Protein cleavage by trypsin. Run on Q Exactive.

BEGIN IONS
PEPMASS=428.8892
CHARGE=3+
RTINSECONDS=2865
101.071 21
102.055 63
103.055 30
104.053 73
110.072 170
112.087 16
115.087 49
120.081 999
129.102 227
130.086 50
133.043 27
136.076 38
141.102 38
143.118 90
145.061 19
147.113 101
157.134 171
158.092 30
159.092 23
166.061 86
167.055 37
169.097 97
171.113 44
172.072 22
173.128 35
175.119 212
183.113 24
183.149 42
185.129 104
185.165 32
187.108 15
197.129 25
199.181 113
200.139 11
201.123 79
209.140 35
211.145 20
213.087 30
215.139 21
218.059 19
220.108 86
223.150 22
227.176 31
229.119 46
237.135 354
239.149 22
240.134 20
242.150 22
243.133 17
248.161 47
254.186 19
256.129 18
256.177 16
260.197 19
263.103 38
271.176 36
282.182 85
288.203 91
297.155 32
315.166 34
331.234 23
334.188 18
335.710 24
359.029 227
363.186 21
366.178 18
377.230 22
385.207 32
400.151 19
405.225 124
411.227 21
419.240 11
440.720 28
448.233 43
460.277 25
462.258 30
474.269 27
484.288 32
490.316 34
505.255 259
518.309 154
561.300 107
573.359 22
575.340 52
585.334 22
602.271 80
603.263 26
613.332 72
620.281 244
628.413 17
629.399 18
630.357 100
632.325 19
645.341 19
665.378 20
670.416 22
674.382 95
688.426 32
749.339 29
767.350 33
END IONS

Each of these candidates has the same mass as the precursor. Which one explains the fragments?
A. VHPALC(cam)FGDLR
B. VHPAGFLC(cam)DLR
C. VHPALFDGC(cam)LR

Answer: C

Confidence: 99%
Peak assignments: y1+ = 175.119 | y2+ = 288.203 | y3+ = 448.233 | y4+ = 505.255 | y5+ = 620.281 | y6+ = 767.350 | y7++ = 440.720 | b2+ = 237.135 | b3+ = 334.188 | b4+ = 405.225 | b5+ = 518.309 | b6+ = 665.378 | y1-NH3+ = 158.092 | y2-NH3+ = 271.176 | y5-H2O+ = 602.271 | y6-H2O+ = 749.339 | a2+ = 209.140 | a4+ = 377.230 | a5+ = 490.316 | int PA-CO = 141.102 | int AL-CO = 157.134 | int PA = 169.097 | int AL = 185.129 | int GC(cam) = 218.059 | int FD = 263.103 | int PAL = 282.182 | int HPAL = 419.240 | immonium H = 110.072 | immonium R-NH3 = 112.087 | immonium F = 120.081 | immonium C(cam) = 133.043
Looks chimeric with: GLILVDTK (2+, m/z 429.77): y1+ = 147.113 | b2+ = 171.113 | y2+ = 248.161 | y3+ = 363.186 | y4+ = 462.258 | y5+ = 575.340 | y6+ = 688.426